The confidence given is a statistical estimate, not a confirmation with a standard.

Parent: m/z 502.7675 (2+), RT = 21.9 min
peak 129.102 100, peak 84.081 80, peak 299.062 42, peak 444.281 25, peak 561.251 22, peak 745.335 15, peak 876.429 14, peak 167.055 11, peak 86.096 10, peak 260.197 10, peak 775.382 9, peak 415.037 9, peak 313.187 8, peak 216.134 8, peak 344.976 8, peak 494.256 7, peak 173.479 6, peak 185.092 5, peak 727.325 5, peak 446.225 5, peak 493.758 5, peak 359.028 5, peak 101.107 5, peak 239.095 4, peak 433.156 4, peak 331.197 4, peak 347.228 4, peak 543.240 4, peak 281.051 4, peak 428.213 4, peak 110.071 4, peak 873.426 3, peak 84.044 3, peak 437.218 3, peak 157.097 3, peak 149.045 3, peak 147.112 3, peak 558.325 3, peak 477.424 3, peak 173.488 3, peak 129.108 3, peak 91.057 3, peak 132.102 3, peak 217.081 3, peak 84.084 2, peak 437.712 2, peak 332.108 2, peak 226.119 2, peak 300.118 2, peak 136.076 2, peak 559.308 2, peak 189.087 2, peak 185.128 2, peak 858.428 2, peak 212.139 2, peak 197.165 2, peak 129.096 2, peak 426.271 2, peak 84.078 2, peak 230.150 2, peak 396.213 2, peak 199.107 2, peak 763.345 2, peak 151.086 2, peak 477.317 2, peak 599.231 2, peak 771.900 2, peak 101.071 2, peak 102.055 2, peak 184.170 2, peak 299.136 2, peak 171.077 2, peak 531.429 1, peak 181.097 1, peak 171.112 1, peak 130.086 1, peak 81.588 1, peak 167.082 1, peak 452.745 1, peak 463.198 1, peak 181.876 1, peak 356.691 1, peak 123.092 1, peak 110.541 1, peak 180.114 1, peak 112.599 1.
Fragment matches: 132.10 is y1+ +L | 260.20 is y2+ +K | 347.23 is y3+ +S | 444.28 is y4+ +P | 559.31 is y5+ +D | 775.38 is y7+ +SE | 876.43 is y8+ +T | 230.15 is b2+ +KT | 446.23 is b4+ +SE | 561.25 is b5+ +D | 745.34 is b7+ +PS | 873.43 is b8+ +K | 437.22 is b8++ | 426.27 is y4-H2O+ | 212.14 is b2-H2O+ | 428.21 is b4-H2O+ | 543.24 is b5-H2O+ | 727.33 is b7-H2O+ | 101.11 is a1+ | 493.76 is precursor-H2O++ | 494.26 is precursor-NH3++ | 300.12 is internal DPS | 313.19 is internal PSK | 332.11 is internal SED | 433.16 is internal TSED | 84.04 is immonium E-H2O | 84.08 is immonium K-NH3 | 86.10 is immonium L/I | 102.06 is immonium E
Match: KTSEDPSKL (secure)
Modified residues: none; Molecular formula: C42H73N11O17; Monoisotopic mass: 1003.5186 Da; Precursor mass error: +1.8 ppm; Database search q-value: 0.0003; From protein: Indoleamine 2,3-dioxygenase 1 (IDO1, P14902); Position in protein: 366-374; Observed mass: 1003.520 Da; Residues whose order the peaks leave open: S3-E4

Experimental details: Organism(s): Homo sapiens. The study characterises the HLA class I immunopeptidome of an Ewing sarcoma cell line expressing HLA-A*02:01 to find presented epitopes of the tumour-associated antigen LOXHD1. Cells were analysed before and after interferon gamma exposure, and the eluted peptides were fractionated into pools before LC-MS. Sample conditions: run type: fraction series; strain: SK-N-MC expressing HLA-A*02:01; material: cells; health: Ewing sarcoma; treatment: interferon gamma; dose: 100 IU/mL; time: 24 h; extract: HLA class I peptides (bb7.2 immunoprecipitation); fraction: 9. Protease: none. The fragmentation method was HCD, and the measurements were made on Orbitrap Fusion.